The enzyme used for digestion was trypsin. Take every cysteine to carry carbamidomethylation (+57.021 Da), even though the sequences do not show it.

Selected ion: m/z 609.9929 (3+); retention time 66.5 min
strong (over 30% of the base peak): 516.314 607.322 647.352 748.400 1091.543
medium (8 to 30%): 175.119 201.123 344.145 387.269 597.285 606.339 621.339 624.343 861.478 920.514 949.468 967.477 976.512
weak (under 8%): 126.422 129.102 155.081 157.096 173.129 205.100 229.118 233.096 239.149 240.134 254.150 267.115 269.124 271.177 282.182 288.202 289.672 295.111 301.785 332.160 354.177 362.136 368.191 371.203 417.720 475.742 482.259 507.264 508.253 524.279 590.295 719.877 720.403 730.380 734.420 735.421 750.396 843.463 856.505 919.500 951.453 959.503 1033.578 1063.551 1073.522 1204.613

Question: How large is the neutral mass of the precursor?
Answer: A neutral mass of 1826.957 Da follows from (m/z − 1.00728) × 3.

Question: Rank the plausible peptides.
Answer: QKNPGVLDDLTMEVLR (99%)

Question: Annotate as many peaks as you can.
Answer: 748.40 [y6]; 647.35 [y5]; 1091.54 [y9]; 516.31 [y4]; 607.32 [b6-NH3]; 976.51 [y8]; 861.48 [y7]; 387.27 [y3]; 175.12 [y1]; 344.15 [internal LDD]; 949.47 [b9-H2O]; 606.34 [b6-H2O]; 597.29 [internal PGVLDD]; 967.48 [b9]; 624.34 [b6]; 201.12 [internal LD-CO]; 229.12 [internal LD]; 508.25 [b5-NH3]; 129.10 [internal GV-CO]; 482.26 [internal PGVLD]; 1204.61 [y10]; 240.13 [b2-NH3]; 288.20 [y2]; 205.10 [internal TM-CO]; 239.15 [b2-H2O]; 368.19 [internal NPGV]; 1073.52 [y9-H2O]; 371.20 [b3]; 271.18 [y2-NH3]; 254.15 [internal PGV]; 233.10 [internal TM]; 720.40 [b7-NH3]; 354.18 [b3-NH3]; 155.08 [internal PG]; 1063.55 [b10-NH3]; 157.10 [internal GV]; 362.14 [internal TME]; 843.46 [y7-H2O]; 507.26 [b5-H2O]; 269.12 [internal NPG]; 730.38 [y6-H2O]; 417.72 [b8-H2O++]

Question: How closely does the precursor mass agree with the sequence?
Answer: With a calculated m/z of 609.9926, the error comes to +0.5 ppm.